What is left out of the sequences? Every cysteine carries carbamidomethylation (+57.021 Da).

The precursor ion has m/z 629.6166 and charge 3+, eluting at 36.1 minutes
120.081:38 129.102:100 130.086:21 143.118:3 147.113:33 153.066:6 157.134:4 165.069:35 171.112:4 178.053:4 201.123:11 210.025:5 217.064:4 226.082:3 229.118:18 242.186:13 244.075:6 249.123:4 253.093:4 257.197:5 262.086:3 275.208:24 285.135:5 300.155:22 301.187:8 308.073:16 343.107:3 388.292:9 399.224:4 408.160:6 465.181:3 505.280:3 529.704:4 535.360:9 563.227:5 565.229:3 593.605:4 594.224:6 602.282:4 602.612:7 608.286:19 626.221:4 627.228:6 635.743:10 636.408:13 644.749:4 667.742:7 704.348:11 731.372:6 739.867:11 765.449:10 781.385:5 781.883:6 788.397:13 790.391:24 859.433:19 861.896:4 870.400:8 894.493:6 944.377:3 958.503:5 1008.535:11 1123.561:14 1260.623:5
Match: M(ox)CTAFHDNEETFLKK (high)
PTMs: oxidation on M1 | Elemental formula: C81H123N21O27S2 | Mass error: -3.1 ppm | Backbone bonds with an ion: 14 of 14 | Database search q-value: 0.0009 | Residues the ladder does not order: none
Fragment ions:
* 147.113 = y1
* 275.208 = y2
* 388.292 = y3
* 535.360 = y4
* 636.408 = y5
* 765.449 = y6
* 894.493 = y7
* 1008.535 = y8
* 1123.561 = y9
* 1260.623 = y10
* 704.348 = y11 2+
* 739.867 = y12 2+
* 790.391 = y13 2+
* 870.400 = y14 2+
* 308.073 = b2
* 627.228 = b5
* 626.221 = b10 2+
* 129.102 = y1-H2O
* 130.086 = y1-NH3
* 257.197 = y2-H2O
* 781.385 = y13-H2O 2+
* 781.883 = y13-NH3 2+
* 861.896 = y14-NH3 2+
* 244.075 = b2-CH4SO
* 563.227 = b5-CH4SO
* 667.742 = b11-H2O 2+
* 608.286 = prec-CH4SO 3+
* 242.186 = int(LK)
* 249.123 = int(TF)
* 253.093 = int(HD)
* 262.086 = int(CT)
* 285.135 = int(FH)
* 120.081 = immonium F

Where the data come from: The origin of the sample is Homo sapiens. The peptides come from proteins digested with trypsin. Measured on Q Exactive HF (HCD).